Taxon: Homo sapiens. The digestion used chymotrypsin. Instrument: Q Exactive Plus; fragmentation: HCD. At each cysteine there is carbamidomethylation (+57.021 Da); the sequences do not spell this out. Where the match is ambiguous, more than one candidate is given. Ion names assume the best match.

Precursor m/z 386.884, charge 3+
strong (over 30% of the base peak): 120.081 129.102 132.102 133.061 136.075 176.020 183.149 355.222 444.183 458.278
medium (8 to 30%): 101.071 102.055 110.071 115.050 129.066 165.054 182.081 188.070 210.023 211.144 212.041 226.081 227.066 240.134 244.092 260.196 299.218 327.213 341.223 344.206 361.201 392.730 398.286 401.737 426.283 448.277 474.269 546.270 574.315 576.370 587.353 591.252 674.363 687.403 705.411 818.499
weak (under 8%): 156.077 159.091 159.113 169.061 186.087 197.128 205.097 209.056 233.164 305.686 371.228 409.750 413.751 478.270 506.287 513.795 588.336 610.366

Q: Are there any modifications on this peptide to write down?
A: None.

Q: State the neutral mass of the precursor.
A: It comes to 1157.630 Da, via (m/z − 1.00728) × 3.

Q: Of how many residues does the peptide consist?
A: Residues: 10.

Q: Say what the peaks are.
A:
101.071,imm Q
102.055,imm E
132.102,y1
226.081,b2-H2O
227.066,b2-NH3
244.092,b2
260.196,y2
344.206,y6-H2O++
371.228,LEK internal
409.750,y7++
448.277,y4
458.278,y8++
513.795,y9-NH3++
576.370,y5
687.403,y6-H2O
705.411,y6
818.499,y7

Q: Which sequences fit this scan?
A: DQPLEKSTKL
Conf.: 0.99
Also possible: none found